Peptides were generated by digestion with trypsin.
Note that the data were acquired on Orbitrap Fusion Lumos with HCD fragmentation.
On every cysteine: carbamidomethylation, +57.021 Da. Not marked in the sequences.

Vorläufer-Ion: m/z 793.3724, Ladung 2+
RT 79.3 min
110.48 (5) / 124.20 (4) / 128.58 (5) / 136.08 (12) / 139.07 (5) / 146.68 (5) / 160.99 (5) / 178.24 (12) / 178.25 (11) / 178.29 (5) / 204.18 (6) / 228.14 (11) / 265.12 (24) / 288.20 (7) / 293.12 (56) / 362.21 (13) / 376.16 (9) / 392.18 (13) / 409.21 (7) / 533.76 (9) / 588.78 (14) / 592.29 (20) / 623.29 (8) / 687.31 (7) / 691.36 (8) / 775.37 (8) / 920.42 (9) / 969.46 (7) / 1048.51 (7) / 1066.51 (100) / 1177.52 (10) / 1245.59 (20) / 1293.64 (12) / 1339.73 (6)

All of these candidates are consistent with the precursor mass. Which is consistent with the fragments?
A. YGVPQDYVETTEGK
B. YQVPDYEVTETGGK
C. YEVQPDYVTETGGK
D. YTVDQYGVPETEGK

Option C. Matched ions (b and y): 0 for A, 3 for B, 9 for C and 1 for D.

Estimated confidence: 99%
Identified fragments: 362.21: y4, 592.29: y6, 691.36: y7, 969.46: y9, 1066.51: y10, 533.76: y10²⁺, 1293.64: y12, 293.12: b2, 392.18: b3, 1048.51: y10-H2O, 588.78: y11-H2O²⁺, 265.12: a2, 228.14: int. VQ, 376.16: int. PDY, 136.08: Imm-Y